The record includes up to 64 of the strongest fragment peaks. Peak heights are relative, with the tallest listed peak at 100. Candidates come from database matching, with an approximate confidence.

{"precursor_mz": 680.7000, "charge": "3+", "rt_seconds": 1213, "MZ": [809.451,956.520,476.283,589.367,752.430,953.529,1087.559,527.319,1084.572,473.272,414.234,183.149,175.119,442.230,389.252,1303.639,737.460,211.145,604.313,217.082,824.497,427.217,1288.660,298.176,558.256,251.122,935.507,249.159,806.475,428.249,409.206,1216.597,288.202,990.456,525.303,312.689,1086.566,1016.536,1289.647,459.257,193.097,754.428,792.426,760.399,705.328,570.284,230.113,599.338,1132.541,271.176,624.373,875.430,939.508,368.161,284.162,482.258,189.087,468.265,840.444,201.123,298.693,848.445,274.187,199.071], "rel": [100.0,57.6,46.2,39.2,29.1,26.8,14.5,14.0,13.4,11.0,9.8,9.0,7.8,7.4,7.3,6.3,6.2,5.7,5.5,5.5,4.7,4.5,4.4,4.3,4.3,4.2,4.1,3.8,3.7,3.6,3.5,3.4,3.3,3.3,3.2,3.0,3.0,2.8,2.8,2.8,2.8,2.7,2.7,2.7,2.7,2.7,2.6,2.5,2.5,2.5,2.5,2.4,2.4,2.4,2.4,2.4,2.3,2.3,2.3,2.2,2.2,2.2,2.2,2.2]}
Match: IKADVPLSEMFGYISTLR, probability 99%
Modifications: none
Precursor error: +1.0 ppm
Explained intensity: 83%
Bond coverage: 14 of 17
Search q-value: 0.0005
Neutral mass: 2039.078 Da
Residues whose order the peaks leave open: I1-D4
What each peak is: y7 = 809.451, y8 = 956.520, y4 = 476.283, y5 = 589.367, y6 = 752.430, b9 = 953.529, y9 = 1087.559, b5 = 527.319, b10 = 1084.572, int. KADV = 414.234, int. PL-CO = 183.149, y1 = 175.119, y3 = 389.252, y11 = 1303.639, b7 = 737.460, int. PL = 211.145, int. SE = 217.082, b8 = 824.497, int. PLSE = 427.217, b12 = 1288.660, int. PLS = 298.176, int. PLSEM = 558.256, b8-H2O = 806.475, b4 = 428.249, y10 = 1216.597, y2 = 288.202, b6^2 = 312.689, y4-NH3 = 459.257, y7-NH3 = 792.426, int. PLSEMF = 705.328, y2-NH3 = 271.176, b6 = 624.373, int. FGY = 368.161, int. ST = 189.087, b9-H2O^2 = 468.265, int. LS = 201.123, int. SE-H2O = 199.071

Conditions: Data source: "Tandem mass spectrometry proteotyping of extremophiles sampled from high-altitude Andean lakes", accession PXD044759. Cells grown in liquid culture; proteins loaded on SP3 beads, reduced, alkylated and trypsin-digested; peptides analysed by shotgun LC-MS/MS on a Q Exactive HF. Sample conditions: organism: unclassified Chromatiaceae bacterium; strain: isolate SS13; material: cells. The peptides result from digestion with trypsin. Data acquired on Q Exactive HF.